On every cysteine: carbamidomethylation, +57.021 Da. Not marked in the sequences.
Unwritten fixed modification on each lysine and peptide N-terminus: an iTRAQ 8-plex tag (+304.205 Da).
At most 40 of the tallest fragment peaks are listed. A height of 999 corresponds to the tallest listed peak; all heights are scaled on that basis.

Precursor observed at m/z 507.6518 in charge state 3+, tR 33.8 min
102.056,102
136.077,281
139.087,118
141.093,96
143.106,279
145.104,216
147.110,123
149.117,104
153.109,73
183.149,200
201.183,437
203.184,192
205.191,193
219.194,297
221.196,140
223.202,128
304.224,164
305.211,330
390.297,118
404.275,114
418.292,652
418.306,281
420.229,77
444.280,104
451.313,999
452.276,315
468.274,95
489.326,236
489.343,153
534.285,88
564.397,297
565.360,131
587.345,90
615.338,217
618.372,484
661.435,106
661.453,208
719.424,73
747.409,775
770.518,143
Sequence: LAEEIPLK - 99%
Modifications: only the fixed ones
Elemental formula: C56[13C]14H121N15[15N]2O19
Monoisotopic mass: 1519.9435 Da
Mass error: -6.5 ppm
Explained intensity: 44%
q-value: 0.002
Residues the ladder does not order: none
Peak assignments:
ion	m/z
y1	451.313
b4	747.409
b1	418.292
b3	618.372
intact tag	305.211
y2	564.397
b2	489.326
y3	661.453
a1	390.297

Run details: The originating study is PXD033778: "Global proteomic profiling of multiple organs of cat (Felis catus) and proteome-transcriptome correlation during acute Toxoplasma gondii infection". Sample: Felis catus. The sample: time: 7 days post-infection. The proteins underwent trypsin digestion. Instrument of acquisition: TripleTOF 5600.